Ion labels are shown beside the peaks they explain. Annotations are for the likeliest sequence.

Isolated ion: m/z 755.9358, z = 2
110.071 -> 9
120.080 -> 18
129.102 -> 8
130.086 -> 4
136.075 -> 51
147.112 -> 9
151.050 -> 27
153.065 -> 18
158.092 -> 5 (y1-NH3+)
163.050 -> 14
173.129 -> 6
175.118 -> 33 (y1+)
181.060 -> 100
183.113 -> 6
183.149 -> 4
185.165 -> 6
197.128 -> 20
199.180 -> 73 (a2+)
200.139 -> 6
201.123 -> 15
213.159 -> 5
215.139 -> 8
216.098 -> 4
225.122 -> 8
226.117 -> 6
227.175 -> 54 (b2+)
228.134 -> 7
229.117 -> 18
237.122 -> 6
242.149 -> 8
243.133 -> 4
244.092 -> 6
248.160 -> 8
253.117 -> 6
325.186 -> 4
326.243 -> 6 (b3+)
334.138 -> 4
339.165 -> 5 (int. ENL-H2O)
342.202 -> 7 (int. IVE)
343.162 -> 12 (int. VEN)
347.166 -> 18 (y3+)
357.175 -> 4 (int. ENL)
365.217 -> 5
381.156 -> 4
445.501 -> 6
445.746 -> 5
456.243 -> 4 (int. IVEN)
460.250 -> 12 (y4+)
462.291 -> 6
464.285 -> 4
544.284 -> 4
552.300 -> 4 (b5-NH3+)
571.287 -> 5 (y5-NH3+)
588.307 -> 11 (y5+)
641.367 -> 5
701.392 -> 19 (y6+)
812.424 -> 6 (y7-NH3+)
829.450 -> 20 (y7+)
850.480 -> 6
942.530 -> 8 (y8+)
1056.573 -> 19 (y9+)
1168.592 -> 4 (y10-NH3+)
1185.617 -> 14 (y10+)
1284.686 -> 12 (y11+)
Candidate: LIVENLQLQIGDR 99%
Share of listed intensity explained: 43%; Bond coverage: 10 of 12; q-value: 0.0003; Stretches of unproven order: G11-D12

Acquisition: Digested with trypsin. Mass spectrometer Q Exactive, fragmentation HCD.